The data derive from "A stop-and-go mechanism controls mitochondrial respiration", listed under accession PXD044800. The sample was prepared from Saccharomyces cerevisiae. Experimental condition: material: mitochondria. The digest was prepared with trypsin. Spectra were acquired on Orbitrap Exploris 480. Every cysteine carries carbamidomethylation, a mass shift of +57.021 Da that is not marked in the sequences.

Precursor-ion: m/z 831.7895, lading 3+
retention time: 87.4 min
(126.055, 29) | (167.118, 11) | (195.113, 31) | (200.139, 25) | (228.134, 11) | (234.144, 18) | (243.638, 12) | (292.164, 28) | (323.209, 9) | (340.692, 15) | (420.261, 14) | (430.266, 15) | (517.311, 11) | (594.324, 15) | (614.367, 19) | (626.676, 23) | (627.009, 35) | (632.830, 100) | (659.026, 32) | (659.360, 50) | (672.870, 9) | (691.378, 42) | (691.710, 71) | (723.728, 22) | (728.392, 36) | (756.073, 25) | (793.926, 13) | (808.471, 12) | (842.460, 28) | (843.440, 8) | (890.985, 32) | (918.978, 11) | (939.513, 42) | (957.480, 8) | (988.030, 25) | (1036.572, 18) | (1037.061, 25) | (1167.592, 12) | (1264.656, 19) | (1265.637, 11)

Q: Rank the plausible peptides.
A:
* NIPPPPPPPPPKPPLNDPSNPVSK 0.99

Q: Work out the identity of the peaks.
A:
mz,ion
234.144,y2 +SK
430.266,y4 +PV
728.392,y7 +PSN
957.480,y9 +ND
1167.592,y11 +PL
1264.656,y12 +P
632.830,y12^2+
793.926,y15^2+ +PPK
842.460,y16^2+ +P
890.985,y17^2+ +P
939.513,y18^2+ +P
988.030,y19^2+ +P
1036.572,y20^2+ +P
723.728,y21^3+ +P
228.134,b2 +NI
200.139,a2
167.118,internal PP-CO
195.113,internal PP
292.164,internal PPP
323.209,internal PPK
420.261,internal PPPK
517.311,internal PPPPK
614.367,internal PPPPPK